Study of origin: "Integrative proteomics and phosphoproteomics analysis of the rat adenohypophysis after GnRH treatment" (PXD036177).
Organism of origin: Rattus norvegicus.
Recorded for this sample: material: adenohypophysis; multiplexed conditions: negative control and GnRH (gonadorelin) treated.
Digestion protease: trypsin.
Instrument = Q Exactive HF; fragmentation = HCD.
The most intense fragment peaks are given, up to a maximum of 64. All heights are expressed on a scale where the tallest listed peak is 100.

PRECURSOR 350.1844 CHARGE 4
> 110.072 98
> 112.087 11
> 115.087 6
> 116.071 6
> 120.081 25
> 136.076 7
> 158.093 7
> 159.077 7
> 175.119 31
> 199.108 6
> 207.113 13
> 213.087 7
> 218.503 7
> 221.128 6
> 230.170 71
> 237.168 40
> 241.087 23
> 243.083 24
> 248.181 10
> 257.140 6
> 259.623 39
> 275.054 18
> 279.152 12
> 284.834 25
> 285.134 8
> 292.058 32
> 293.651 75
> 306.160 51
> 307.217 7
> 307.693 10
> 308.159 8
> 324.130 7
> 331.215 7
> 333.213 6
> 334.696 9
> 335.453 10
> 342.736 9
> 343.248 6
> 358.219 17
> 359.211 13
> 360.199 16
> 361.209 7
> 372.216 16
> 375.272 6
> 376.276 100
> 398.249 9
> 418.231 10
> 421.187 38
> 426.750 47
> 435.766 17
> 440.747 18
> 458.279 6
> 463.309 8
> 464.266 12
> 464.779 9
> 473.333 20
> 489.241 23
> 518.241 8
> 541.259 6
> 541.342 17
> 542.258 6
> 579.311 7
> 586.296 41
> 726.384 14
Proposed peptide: [TMT6plex]-IDREHPDMR (near certain, 99%)
Calculated mass: 1396.7084 Da; Intensity explained: 32%; Bonds covered: 7 of 8; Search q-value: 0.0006; Protein match: Secernin 3 (Scrn3, A0A0G2K189); Protein positions: 194-202; Taxon: Rattus norvegicus
Matched peaks:
| m/z | ion |
|---|---|
| 110.07 | imm(H) |
| 112.09 | imm(R-NH3) |
| 158.09 | y1-NH3 |
| 175.12 | y1 |
| 230.17 | intact tag |
| 259.62 | y4++ |
| 306.16 | y2 |
| 307.69 | b3++ |
| 372.22 | b4++ |
| 421.19 | y3 |
| 440.75 | b5++ |
| 458.28 | b2 |
| 518.24 | y4 |